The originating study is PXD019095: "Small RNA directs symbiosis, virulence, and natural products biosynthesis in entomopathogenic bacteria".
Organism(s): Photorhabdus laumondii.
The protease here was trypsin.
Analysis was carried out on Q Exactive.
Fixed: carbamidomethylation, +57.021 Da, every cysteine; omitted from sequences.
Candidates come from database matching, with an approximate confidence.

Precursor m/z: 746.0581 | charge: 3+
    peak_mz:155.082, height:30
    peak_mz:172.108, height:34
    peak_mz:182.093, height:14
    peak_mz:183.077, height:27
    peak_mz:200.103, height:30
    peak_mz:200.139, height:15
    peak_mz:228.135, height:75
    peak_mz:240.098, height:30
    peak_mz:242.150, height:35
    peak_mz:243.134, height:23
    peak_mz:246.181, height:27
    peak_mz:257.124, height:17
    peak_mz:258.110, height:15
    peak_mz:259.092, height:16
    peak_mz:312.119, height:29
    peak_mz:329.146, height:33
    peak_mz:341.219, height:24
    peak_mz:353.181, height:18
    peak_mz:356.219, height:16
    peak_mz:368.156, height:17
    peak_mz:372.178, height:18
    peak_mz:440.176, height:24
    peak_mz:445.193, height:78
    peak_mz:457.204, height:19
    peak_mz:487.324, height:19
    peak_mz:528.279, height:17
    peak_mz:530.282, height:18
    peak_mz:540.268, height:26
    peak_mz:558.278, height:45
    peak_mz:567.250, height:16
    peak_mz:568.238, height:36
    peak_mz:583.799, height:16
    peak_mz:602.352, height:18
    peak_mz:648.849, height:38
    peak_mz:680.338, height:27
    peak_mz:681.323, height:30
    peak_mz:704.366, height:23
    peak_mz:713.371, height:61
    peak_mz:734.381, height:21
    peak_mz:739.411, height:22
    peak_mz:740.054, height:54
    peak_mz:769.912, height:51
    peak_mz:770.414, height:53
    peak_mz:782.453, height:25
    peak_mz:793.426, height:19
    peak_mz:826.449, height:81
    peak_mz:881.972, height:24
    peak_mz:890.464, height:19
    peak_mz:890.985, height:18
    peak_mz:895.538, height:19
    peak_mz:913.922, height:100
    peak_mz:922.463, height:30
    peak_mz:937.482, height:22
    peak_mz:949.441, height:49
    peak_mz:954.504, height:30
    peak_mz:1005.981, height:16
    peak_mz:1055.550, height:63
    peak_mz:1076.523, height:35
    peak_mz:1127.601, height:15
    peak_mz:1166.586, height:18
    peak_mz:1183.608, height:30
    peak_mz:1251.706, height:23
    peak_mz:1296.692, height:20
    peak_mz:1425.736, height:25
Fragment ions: 246.181 = y2, 487.324 = y4, 602.352 = y5, 739.411 = y6, 826.449 = y7, 954.504 = y8, 1055.550 = y9, 528.279 = y9++, 1183.608 = y10, 1296.692 = y11, 648.849 = y11++, 1425.736 = y12, 713.371 = y12++, 769.912 = y13++, 200.103 = b2, 329.146 = b3, 457.204 = b4, 937.482 = y8-NH3, 1166.586 = y10-NH3, 583.799 = y10-NH3++, 704.366 = y12-H2O++, 881.972 = y15-NH3++, 182.093 = b2-H2O, 183.077 = b2-NH3, 312.119 = b3-NH3, 440.176 = b4-NH3, 567.250 = b5-H2O, 568.238 = b5-NH3, 680.338 = b6-H2O, 681.323 = b6-NH3, 793.426 = b7-H2O, 922.463 = b8-H2O, 172.108 = a2, 740.054 = prec-H2O+++, 200.139 = int QV-CO, 228.135 = int QV, 240.098 = int EQ-H2O, 242.150 = int QL, 243.134 = int IE, 257.124 = int QQ, 258.110 = int EQ, 341.219 = int LQV, 356.219 = int LIE, 770.414 = y13++ isotope
Hits:
  QAEQQLIELQTQSHDLQVK [confident, 99%]
Modified residues: none | Formula: C95H158N28O34 | Calculated monoisotopic mass: 2235.1495 Da | Error: +1.3 ppm | Share of listed intensity explained: 69% | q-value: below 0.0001 | From protein: HlyD family efflux transporter periplasmic adaptor subunit (GPY51_13295, A0A6L9JKC7) | Location: 185-203 | Neutral mass: 2235.152 Da | Order taken from the database: Q1-A2, Q5-L6, L16-Q17, V18-K19